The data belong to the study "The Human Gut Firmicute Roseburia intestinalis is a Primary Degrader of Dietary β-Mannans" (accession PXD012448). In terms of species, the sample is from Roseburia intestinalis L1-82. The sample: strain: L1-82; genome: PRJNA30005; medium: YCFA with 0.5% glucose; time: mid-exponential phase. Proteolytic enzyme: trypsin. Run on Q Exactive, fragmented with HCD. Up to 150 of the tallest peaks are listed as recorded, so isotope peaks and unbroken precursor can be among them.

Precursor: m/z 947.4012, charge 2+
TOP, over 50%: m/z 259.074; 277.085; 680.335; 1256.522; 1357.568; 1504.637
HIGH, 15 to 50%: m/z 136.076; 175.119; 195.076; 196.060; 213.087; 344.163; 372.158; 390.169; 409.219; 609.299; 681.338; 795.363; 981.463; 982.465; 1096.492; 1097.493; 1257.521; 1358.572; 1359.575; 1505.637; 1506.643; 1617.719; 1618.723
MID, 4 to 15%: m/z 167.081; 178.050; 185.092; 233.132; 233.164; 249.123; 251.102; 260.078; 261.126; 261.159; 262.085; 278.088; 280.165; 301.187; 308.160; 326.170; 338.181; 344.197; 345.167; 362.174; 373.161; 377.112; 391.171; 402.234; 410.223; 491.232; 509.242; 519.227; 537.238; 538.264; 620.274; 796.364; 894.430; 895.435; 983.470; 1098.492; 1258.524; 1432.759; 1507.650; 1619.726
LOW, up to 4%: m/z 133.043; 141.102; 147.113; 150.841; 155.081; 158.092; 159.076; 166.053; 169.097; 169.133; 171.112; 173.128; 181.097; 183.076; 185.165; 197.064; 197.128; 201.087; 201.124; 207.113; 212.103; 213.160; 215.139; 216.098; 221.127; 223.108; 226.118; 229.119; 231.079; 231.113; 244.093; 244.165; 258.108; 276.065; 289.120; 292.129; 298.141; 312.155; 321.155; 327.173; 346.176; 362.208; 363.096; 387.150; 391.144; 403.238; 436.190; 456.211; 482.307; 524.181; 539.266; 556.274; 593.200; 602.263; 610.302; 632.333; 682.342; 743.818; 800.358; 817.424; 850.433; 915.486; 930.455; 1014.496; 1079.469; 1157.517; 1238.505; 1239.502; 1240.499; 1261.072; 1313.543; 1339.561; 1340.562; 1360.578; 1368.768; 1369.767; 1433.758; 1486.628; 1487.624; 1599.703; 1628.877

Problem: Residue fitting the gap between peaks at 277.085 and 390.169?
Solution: Peak-to-peak difference 113.084; matches leucine or isoleucine (L/I), residue mass 113.084.

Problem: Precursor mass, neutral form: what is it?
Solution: With 1.00728 as the proton mass, (m/z − 1.00728) × 2 = 1892.788 Da.

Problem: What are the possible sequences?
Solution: EM[Oxidation]IFTC[Carbamidomethyl]DSVDAAEAYR
Estimated confidence: 0.99

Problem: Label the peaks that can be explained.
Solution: 277.09 (b2), 259.07 (b2-H2O), 1357.57 (y12), 680.34 (y6), 1256.52 (y11), 1504.64 (y13), 981.46 (y9), 1358.57 (y12 isotope), 372.16 (b3-H2O), 795.36 (y7), 1505.64 (y13 isotope), 390.17 (b3), 409.22 (y3), 1096.49 (y10), 1257.52 (y11 isotope), 175.12 (y1), 213.09 (b2-CH4SO), 982.47 (y9 isotope), 1359.58 (y12 2nd isotope), 681.34 (y6 isotope), 1506.64 (y13 2nd isotope), 1618.72 (y14 isotope), 1617.72 (y14), 136.08 (Y immonium), 609.30 (y5), 1097.49 (y10 isotope), 538.26 (y4), 1258.52 (y11 2nd isotope), 894.43 (y8), 326.17 (b3-CH4SO), 278.09 (b2 isotope), 796.36 (y7 isotope), 338.18 (y2), 1098.49 (y10 2nd isotope), 620.27 (b5-H2O), 233.16 (internal IF-CO), 249.12 (internal FT), 373.16 (b3-H2O isotope), 491.23 (y9^2+), 260.08 (b2-H2O isotope), 519.23 (b4-H2O), 895.44 (y8 isotope), 537.24 (b4), 261.16 (internal IF), 509.24 (a4), 233.13 (internal M[Oxidation]I-CO), 344.20 (internal IFT-H2O), 1619.73 (y14 2nd isotope), 391.17 (b3 isotope), 262.09 (internal TC[Carbamidomethyl]), 1507.65 (y13 3rd isotope), 410.22 (y3 isotope), 362.17 (a3), 261.13 (internal M[Oxidation]I), 983.47 (y9 2nd isotope), 377.11 (internal TC[Carbamidomethyl]D), 362.21 (internal IFT), 276.07 (internal C[Carbamidomethyl]D), 610.30 (y5 isotope), 524.18 (internal FTC[Carbamidomethyl]D), 221.13 (internal FT-CO), 1339.56 (y12-H2O), 321.16 (y2-NH3), 682.34 (y6 2nd isotope), 158.09 (y1-NH3), 1487.62 (y13-H2O isotope), 743.82 (y13-H2O^2+), 133.04 (C(cam) immonium), 327.17 (b3-CH4SO isotope), 231.11 (internal FT-H2O), 1360.58 (y12 3rd isotope), 258.11 (internal DAA), 800.36 (y14-H2O^2+), 1079.47 (y10-NH3), 201.09 (internal AE), 1599.70 (y14-H2O), 539.27 (y4 isotope), 1486.63 (y13-H2O), 363.10 (internal C[Carbamidomethyl]DS), 1240.50 (y11-H2O 2nd isotope), 1340.56 (y12-H2O isotope), 387.15 (internal DAAE), 183.08 (internal AE-H2O), 1238.51 (y11-H2O), 1239.50 (y11-H2O isotope)

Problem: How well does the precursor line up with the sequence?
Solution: m/z calculated: 947.4033. Resulting error: -2.2 ppm.

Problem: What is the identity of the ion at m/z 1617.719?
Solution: What appears at m/z 1617.719 is y14, namely the last 14 residues (IFTCDSVDAAEAYR), charge 1+.

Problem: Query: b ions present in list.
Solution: b2, b3 and b4.